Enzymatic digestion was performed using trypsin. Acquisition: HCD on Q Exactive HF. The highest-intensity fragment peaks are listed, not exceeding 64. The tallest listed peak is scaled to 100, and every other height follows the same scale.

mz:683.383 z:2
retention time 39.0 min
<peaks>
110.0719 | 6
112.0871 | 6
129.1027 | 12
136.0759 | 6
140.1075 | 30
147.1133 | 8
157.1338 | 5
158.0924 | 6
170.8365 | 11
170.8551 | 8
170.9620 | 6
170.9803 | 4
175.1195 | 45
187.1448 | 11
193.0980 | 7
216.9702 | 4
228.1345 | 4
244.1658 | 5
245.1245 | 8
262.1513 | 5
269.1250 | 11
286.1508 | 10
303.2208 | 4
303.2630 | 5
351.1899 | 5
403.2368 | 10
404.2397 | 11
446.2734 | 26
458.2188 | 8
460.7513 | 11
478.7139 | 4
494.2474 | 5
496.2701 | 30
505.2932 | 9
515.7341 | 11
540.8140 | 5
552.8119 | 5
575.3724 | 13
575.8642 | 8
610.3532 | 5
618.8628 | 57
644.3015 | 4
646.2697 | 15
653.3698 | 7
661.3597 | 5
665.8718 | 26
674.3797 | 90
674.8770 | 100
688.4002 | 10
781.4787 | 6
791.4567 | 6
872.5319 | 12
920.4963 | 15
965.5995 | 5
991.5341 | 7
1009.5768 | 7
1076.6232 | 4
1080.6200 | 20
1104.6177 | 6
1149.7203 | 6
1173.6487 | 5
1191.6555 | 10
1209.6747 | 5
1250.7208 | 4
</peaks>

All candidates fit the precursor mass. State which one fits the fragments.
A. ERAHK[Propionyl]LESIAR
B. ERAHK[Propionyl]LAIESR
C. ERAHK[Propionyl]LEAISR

(C)
How many b and y ions does each candidate match? 15 for A, 15 for B and 19 for C.

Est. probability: 0.90
Peak labels: 110.0719 = Imm-H, 112.0871 = Imm-R-NH3, 158.0924 = y1-NH3, 175.1195 = y1, 245.1245 = y2-NH3, 262.1513 = y2, 269.1250 = b2-NH3, 286.1508 = b2, 446.2734 = y4, 460.7513 = b7^2+, 494.2474 = b4, 496.2701 = b8^2+, 505.2932 = y8^2+, 540.8140 = y9^2+, 552.8119 = b9^2+, 610.3532 = y10-NH3^2+, 618.8628 = y10^2+, 674.3797 = parent-H2O^2+, 674.8770 = parent-NH3^2+, 688.4002 = y6, 791.4567 = b6, 920.4963 = b7, 991.5341 = b8, 1009.5768 = y8, 1076.6232 = a9, 1080.6200 = y9, 1104.6177 = b9, 1173.6487 = b10-H2O, 1191.6555 = b10